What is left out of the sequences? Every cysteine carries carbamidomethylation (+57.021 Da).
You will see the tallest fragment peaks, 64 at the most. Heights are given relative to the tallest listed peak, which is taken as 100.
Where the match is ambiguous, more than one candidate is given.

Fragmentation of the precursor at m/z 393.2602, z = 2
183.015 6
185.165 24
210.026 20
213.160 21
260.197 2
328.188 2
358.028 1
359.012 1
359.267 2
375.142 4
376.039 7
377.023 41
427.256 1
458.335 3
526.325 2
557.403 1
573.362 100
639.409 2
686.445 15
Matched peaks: 185.165: a2; 213.160: b2; 260.197: y2; 328.188: b3; 359.267: y3; 427.256: b4; 458.335: y4; 526.325: b5; 573.362: y5; 639.409: b6; 686.445: y6
First choice: VLDVVIK [very strong]
Precursor error: +0.0 ppm | Matched intensity: 68% | Cleavages seen: 6 of 6 | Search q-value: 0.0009 | Order not shown by the fragments: none

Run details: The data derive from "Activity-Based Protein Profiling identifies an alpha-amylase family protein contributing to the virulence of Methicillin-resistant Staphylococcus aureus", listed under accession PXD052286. The specimen is from Staphylococcus aureus. Conditions of this sample: strain: USA300 JE2; material: cells; medium: tryptic soy agar with 100 mM MgCl2; time: 24 h growth; extract: streptavidin enrichment of probe-labelled proteins. Digestion of the proteins employed trypsin. Spectra were acquired by CID fragmentation; the instrument was LTQ Orbitrap.